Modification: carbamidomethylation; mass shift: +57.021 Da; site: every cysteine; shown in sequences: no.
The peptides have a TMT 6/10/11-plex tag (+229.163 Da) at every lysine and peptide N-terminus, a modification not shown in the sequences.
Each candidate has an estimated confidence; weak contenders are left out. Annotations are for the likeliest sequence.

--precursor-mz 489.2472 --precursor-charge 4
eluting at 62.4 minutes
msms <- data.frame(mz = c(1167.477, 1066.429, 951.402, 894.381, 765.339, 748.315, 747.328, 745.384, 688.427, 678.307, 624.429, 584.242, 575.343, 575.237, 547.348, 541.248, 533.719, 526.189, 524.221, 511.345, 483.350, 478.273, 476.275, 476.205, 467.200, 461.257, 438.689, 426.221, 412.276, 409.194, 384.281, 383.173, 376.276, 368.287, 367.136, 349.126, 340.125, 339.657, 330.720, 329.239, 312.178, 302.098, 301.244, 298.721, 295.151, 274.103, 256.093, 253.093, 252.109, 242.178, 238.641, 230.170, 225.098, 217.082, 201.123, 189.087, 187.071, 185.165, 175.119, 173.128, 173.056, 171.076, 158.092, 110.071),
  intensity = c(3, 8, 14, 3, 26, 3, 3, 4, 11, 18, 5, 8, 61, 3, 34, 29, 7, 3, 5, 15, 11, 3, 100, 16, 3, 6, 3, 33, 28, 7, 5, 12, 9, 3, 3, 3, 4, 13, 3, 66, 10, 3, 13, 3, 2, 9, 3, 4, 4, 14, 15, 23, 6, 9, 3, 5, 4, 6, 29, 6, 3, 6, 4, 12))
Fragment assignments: 175.12 is y(1) +R; 312.18 is y(2) +H; 426.22 is y(3) +N; 541.25 is y(4) +D; 678.31 is y(5) +H; 339.66 is y(5)++; 765.34 is y(6) +S; 383.17 is y(6)++; 894.38 is y(7) +E; 951.40 is y(8) +G; 476.21 is y(8)++; 1066.43 is y(9) +D; 533.72 is y(9)++; 1167.48 is y(10) +T; 584.24 is y(10)++; 329.24 is b(1) +V; 476.28 is b(2) +M[+15.9949]; 575.34 is b(3) +V; 688.43 is b(4) +I; 158.09 is y(1)-NH3; 295.15 is y(2)-NH3; 409.19 is y(3)-NH3; 524.22 is y(4)-NH3; 747.33 is y(6)-H2O; 748.32 is y(6)-NH3; 438.69 is y(7)-H2O++; 467.20 is y(8)-H2O++; 575.24 is y(10)-H2O++; 412.28 is b(2)-CH4SO; 511.35 is b(3)-CH4SO; 624.43 is b(4)-CH4SO; 301.24 is a(1); 547.35 is a(3); 173.06 is int DG; 173.13 is int VT-CO; 187.07 is int GE; 189.09 is int TD-CO; 201.12 is int VT; 217.08 is int TD; 225.10 is int SH; 252.11 is int NH; 253.09 is int HD; 256.09 is int TDG-H2O; 274.10 is int TDG; 302.10 is int DGE; 340.13 is int SHD; 367.14 is int HDN; 110.07 is immonium H; 230.17 is cleaved tag
Best hit: VM[+15.9949]VIVTDGESHDNHR
ID confidence: confident
Next best: n/a
Chemical formula: C78[13C]4H133N24[15N]O28S; Theoretical neutral mass: 1952.9577 Da; Mass error: +1.0 ppm; Matched intensity: 88%; Precursor neutral mass: 1952.960 Da

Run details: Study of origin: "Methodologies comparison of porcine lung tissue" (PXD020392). Sample organism: Sus scrofa domesticus. Experimental condition: material: lung tissue; tmt mix: control and hydrogen sulfide inhalation lung samples; fraction: fraction 4. For digestion, trypsin was used. The mass spectrometer used was Orbitrap Fusion Lumos, with HCD as the fragmentation method.